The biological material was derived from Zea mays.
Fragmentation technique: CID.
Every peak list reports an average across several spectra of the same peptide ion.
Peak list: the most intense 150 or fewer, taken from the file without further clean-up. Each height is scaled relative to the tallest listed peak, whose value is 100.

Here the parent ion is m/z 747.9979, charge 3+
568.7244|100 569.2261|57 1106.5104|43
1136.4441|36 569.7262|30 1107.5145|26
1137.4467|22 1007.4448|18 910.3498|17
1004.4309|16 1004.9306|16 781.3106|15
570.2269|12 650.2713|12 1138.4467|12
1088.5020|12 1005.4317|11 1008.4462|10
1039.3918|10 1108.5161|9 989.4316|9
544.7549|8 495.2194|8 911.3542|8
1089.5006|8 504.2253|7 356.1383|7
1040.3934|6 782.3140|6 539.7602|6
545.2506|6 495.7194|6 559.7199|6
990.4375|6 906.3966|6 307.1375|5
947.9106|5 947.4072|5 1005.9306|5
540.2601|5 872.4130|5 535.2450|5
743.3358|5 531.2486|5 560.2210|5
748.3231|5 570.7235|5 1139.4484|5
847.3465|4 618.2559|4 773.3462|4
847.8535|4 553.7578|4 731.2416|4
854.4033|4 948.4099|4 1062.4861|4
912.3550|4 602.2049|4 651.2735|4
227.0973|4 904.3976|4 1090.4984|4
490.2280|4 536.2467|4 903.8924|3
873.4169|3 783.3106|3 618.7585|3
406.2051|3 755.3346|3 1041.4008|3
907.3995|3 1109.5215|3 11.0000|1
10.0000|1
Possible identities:
  AYNSLGHYTVPEEMDEVC(cam)K - 0.99
Mods: carbamidomethylation on C18; Chemical formula: C96H144N24O34S2; Calculated monoisotopic mass: 2240.9718 Da; Explained intensity: 93%; Order not shown by the fragments: A1-Y2, G6-H7, C18-K19
Annotation: 227.0973 = int PE; 307.1375 = y(2); 356.1383 = int PEE; 406.2051 = y(3); 495.2194 = b(9)-H2O(2+); 495.7194 = b(9)-H2O(2+) iso1; 504.2253 = b(9)(2+); 531.2486 = b(5)-H2O; 535.2450 = y(4); 536.2467 = y(4) iso1; 544.7549 = b(10)-H2O(2+); 545.2506 = b(10)-H2O(2+) iso1; 553.7578 = b(10)(2+); 559.7199 = y(9)-H2O(2+); 560.2210 = y(9)-H2O(2+) iso1; 568.7244 = y(9)(2+); 569.2261 = y(9)(2+) iso1; 569.7262 = y(9)(2+) iso2; 570.2269 = y(9)(2+) iso3; 602.2049 = int PEEMD; 618.2559 = y(10)(2+); 618.7585 = y(10)(2+) iso1; 650.2713 = y(5); 651.2735 = y(5) iso1; 731.2416 = int PEEMDE; 743.3358 = b(7); 781.3106 = y(6); 782.3140 = y(6) iso1; 783.3106 = y(6) iso2; 847.3465 = y(14)(2+); 847.8535 = y(14)(2+) iso1; 903.8924 = y(15)(2+); 904.3976 = y(15)(2+) iso1; 906.3966 = b(8); 907.3995 = b(8) iso1; 910.3498 = y(7); 911.3542 = y(7) iso1; 912.3550 = y(7) iso2; 947.4072 = y(16)(2+); 947.9106 = y(16)(2+) iso1; 948.4099 = y(16)(2+) iso2; 989.4316 = b(9)-H2O; 990.4375 = b(9)-H2O iso1; 1004.4309 = y(17)(2+); 1004.9306 = y(17)(2+) iso1; 1005.4317 = y(17)(2+) iso2; 1005.9306 = y(17)(2+) iso3; 1007.4448 = b(9); 1008.4462 = b(9) iso1; 1039.3918 = y(8); 1040.3934 = y(8) iso1; 1041.4008 = y(8) iso2; 1088.5020 = b(10)-H2O; 1089.5006 = b(10)-H2O iso1; 1090.4984 = b(10)-H2O iso2; 1106.5104 = b(10); 1107.5145 = b(10) iso1; 1108.5161 = b(10) iso2; 1109.5215 = b(10) iso3; 1136.4441 = y(9); 1137.4467 = y(9) iso1; 1138.4467 = y(9) iso2; 1139.4484 = y(9) iso3